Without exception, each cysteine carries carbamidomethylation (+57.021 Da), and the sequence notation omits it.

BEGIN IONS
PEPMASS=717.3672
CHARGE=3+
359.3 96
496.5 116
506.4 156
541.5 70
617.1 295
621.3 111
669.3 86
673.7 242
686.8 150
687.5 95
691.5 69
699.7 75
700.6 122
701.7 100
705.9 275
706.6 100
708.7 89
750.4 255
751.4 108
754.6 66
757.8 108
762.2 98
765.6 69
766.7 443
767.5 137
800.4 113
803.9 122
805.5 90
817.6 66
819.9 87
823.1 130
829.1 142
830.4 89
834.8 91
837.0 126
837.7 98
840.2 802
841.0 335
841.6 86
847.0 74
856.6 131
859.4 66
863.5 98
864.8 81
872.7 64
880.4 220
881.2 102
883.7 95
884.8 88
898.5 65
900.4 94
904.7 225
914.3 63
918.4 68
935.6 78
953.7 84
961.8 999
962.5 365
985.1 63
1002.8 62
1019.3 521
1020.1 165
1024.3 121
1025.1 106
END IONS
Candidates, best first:
1. LDNEFWLLQKLEDVMEK (0.99)
Modifications: none
Elemental formula: C98H152N22O30S
Calculated monoisotopic mass: 2149.0765 Da
Mass error: +1.5 ppm
Share of listed intensity explained: 47%
Backbone bonds with an ion: 13 of 16
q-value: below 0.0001
Stretches of unproven order: L8-Q9, K10-L11, M15-E16
Fragment ions: 506.4 -> y4, 621.3 -> y5, 750.4 -> y6, 496.5 -> y8^2+, 617.1 -> y10^2+, 766.7 -> y12^2+, 840.2 -> y13^2+, 904.7 -> y14^2+, 961.8 -> y15^2+, 1019.3 -> y16^2+, 805.5 -> b6, 918.4 -> b7, 765.6 -> b12^2+, 823.1 -> b13^2+, 872.7 -> b14^2+, 1002.8 -> b16^2+, 900.4 -> b7-18, 863.5 -> y7 or b14-18^2+, 751.4 -> y6 isotope

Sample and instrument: The specimen is from Magallana gigas. Digestion: trypsin. Fragment masses are of low resolution, good to about 0.5 m/z.